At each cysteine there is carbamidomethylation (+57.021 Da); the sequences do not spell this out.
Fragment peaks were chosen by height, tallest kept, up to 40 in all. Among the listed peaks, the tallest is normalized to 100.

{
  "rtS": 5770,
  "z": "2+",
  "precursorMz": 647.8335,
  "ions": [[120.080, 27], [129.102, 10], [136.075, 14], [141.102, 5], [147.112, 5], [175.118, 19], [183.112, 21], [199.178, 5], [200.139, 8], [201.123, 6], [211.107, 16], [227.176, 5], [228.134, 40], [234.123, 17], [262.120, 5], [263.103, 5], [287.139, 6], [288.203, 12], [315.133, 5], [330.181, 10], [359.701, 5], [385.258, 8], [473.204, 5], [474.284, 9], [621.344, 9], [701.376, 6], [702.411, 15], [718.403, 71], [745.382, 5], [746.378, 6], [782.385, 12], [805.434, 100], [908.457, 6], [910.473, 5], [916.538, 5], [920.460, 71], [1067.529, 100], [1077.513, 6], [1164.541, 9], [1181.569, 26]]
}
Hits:
  INFDSPFWLR | 0.99
PTMs: none | Molecular formula: C63H87N15O15 | Explained intensity: 78% | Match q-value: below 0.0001
Annotation: F immonium (120.080), y(1) (175.118), a(2) (200.139), b(2)-NH3 (211.107), b(2) (228.134), NF-CO internal (234.123), NF internal (262.120), FD internal (263.103), y(2) (288.203), y(5)^2 (359.701), b(4)-NH3 (473.204), y(3) (474.284), y(4) (621.344), y(5)-NH3 (701.376), y(5) (718.403), y(6) (805.434), y(7) (920.460), y(8) (1067.529), y(9)-NH3 (1164.541), y(9) (1181.569)

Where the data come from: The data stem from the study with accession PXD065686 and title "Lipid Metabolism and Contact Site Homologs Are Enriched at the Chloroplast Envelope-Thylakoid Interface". Sample source (organism): Lathyrus oleraceus. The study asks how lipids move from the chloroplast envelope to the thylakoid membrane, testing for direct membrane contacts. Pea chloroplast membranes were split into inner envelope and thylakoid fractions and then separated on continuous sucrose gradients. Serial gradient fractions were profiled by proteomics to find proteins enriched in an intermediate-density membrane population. The proteins were cleaved with trypsin. The mass spectrometer used for acquisition was Orbitrap Eclipse.